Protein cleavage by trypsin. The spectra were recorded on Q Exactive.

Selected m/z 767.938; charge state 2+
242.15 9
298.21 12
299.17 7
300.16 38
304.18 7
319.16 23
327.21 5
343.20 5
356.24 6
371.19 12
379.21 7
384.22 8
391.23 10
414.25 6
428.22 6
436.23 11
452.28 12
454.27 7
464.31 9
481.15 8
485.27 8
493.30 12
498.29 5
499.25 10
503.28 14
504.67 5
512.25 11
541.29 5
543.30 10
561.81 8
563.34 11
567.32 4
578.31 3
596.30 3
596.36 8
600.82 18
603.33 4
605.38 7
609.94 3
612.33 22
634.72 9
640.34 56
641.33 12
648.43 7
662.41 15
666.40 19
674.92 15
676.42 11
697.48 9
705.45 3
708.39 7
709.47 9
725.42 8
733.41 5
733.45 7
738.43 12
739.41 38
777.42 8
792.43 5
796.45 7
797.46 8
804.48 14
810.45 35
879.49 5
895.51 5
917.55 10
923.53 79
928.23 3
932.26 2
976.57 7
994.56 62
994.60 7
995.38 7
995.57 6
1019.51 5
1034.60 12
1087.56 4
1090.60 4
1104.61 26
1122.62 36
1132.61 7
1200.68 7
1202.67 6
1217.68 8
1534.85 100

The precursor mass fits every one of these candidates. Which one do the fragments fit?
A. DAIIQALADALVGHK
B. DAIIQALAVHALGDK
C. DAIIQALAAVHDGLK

Selected: B, DAIIQALAVHALGDK. Totals of matched b and y ions: 11 for A, 15 for B and 11 for C.

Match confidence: firm
Marked peaks: 319.16 (y3) | 503.28 (y5) | 640.34 (y6) | 739.41 (y7) | 810.45 (y8) | 923.53 (y9) | 994.56 (y10) | 1122.62 (y11) | 561.81 (y11 2+) | 300.16 (b3) | 541.29 (b5) | 612.33 (b6) | 725.42 (b7) | 796.45 (b8) | 895.51 (b9) | 485.27 (y5-H2O) | 792.43 (y8-H2O) | 976.57 (y10-H2O) | 1104.61 (y11-H2O) | 1217.68 (y12-H2O) | 666.40 (y13-NH3 2+) | 708.39 (b7-NH3) | 543.30 (b11-H2O 2+) | 1534.85 (precursor) | 298.21 (internal-AII) | 379.21 (internal-AVHA) | 384.22 (internal-QALA)